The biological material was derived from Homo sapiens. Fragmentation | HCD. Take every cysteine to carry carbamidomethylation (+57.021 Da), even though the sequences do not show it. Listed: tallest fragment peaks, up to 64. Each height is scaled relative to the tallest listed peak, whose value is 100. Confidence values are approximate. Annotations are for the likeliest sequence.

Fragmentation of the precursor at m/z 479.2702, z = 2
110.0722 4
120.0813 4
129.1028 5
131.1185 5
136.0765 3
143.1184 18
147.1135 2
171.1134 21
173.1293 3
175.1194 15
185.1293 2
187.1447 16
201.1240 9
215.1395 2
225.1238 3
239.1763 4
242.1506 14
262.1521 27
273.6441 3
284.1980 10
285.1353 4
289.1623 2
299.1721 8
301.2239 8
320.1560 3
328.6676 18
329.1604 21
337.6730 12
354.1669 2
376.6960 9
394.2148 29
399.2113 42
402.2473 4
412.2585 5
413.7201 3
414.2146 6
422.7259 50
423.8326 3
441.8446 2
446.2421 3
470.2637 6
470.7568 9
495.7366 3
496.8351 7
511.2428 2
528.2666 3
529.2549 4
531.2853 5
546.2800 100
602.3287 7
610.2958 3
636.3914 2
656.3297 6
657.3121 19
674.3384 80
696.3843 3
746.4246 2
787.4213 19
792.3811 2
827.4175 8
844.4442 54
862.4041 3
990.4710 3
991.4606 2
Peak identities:
* 175.1194 = y(1)
* 262.1521 = y(2)
* 399.2113 = y(3)
* 546.2800 = y(4)
* 273.6441 = y(4)(2+)
* 674.3384 = y(5)
* 337.6730 = y(5)(2+)
* 787.4213 = y(6)
* 394.2148 = y(6)(2+)
* 844.4442 = y(7)
* 422.7259 = y(7)(2+)
* 171.1134 = b(2)
* 284.1980 = b(3)
* 412.2585 = b(4)
* 696.3843 = b(6)
* 528.2666 = y(4)-H2O
* 529.2549 = y(4)-NH3
* 656.3297 = y(5)-H2O
* 657.3121 = y(5)-NH3
* 328.6676 = y(5)-H2O(2+)
* 329.1604 = y(5)-NH3(2+)
* 827.4175 = y(7)-NH3
* 413.7201 = y(7)-H2O(2+)
* 414.2146 = y(7)-NH3(2+)
* 143.1184 = a(2)
* 470.2637 = parent-H2O(2+)
* 470.7568 = parent-NH3(2+)
* 242.1506 = int. LQ
* 285.1353 = int. FH
* 299.1721 = int. GLQ
* 446.2421 = int. GLQF
* 110.0722 = imm. H
* 120.0813 = imm. F
First choice: LGLQFHSR
Probability: 99%
Alternatives: none in contention
Modified residues: none; Calculated mass: 956.5192 Da; Precursor mass error: +6.9 ppm; Share of listed intensity explained: 83%; From protein: Mitochondrial import inner membrane translocase subunit TIM44 (TIMM44, O43615); Observed mass: 956.526 Da